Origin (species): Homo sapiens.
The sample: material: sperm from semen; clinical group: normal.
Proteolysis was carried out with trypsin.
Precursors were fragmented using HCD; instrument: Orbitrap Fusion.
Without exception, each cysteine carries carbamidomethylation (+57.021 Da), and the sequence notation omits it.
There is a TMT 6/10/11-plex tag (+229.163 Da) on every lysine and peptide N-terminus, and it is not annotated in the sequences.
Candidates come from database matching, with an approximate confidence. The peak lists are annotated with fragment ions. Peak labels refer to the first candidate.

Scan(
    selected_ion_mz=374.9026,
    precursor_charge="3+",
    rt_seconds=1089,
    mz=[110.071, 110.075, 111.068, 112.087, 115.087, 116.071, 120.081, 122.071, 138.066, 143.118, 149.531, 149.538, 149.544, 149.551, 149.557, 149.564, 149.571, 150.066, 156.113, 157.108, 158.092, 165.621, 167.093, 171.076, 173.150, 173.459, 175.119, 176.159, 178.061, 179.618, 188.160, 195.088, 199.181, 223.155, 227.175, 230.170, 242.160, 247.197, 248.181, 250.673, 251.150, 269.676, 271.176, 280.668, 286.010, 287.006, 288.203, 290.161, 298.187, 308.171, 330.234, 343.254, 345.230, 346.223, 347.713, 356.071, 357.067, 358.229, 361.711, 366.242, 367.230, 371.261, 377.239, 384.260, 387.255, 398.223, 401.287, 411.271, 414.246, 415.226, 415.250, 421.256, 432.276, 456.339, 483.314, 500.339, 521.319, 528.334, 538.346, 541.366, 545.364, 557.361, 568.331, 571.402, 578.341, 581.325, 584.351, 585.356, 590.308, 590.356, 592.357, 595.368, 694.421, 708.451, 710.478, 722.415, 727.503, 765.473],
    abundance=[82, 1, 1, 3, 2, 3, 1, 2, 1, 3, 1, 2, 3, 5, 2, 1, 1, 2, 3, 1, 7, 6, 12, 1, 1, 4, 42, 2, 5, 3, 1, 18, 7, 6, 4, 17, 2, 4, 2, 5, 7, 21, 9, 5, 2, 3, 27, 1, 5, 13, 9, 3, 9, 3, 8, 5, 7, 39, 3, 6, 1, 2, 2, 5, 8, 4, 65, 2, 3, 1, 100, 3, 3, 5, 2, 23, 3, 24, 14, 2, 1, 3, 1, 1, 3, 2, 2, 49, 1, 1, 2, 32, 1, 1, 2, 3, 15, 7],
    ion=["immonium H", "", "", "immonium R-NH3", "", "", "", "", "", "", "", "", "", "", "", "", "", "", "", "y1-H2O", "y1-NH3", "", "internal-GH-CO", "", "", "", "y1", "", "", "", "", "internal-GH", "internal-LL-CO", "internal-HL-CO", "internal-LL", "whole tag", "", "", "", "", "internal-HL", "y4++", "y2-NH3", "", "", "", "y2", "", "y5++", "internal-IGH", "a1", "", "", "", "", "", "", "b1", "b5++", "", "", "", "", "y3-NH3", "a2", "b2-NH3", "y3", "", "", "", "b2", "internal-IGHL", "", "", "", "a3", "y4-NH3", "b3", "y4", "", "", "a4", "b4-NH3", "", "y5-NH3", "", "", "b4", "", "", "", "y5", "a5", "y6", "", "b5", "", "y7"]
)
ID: QGIGHLLR
Probability: 99%
Modified residues: only the fixed ones; Formula: C47[13C]4H88N15[15N]O12; Monoisotopic mass: 1121.6872 Da; Error: -1.1 ppm; Bonds covered: 7 of 7; From protein: Spartin (SPART, Q8N0X7); Residues: 48-55; Precursor neutral mass: 1121.686 Da; Residues whose order the peaks leave open: none